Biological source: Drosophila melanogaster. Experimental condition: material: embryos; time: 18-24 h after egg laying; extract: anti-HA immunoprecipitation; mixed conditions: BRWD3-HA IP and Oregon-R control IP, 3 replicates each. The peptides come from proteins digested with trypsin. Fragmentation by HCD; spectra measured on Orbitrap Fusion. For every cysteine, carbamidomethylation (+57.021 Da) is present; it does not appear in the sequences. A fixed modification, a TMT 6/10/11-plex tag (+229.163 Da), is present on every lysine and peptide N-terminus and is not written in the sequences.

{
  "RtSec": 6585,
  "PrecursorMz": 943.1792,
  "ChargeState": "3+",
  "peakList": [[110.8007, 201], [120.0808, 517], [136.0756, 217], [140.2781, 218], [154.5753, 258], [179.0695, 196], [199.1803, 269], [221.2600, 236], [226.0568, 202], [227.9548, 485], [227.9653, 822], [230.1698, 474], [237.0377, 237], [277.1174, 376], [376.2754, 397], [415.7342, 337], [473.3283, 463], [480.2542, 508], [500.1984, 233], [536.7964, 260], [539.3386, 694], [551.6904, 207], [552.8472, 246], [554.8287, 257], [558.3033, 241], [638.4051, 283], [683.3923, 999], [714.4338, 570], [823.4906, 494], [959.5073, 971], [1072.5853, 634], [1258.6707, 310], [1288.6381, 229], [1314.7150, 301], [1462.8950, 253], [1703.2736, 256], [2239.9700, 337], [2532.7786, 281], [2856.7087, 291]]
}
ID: DPAGIFELIEVVGNGTYGQVYK (prob. 90%)
Formula: C125[13C]8H205N27[15N]2O38
Calculated monoisotopic mass: 2826.5209 Da
Mass error: -1.8 ppm
Matched intensity: 43%
Backbone bonds with an ion: 9 of 21
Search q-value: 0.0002
Residues the ladder does not order: D1-I5, F6-E7, I9-E10, V11-G13, N14-Y17, G18-Q19
Matched peaks: b5 = 683.39, b7 = 959.51, y2 = 539.34, b8 = 1072.59, imm(F) = 120.08, y5 = 823.49, cleaved tag = 230.17, y1 = 376.28, y9 = 1258.67, b10 = 1314.72, y3 = 638.41, imm(Y) = 136.08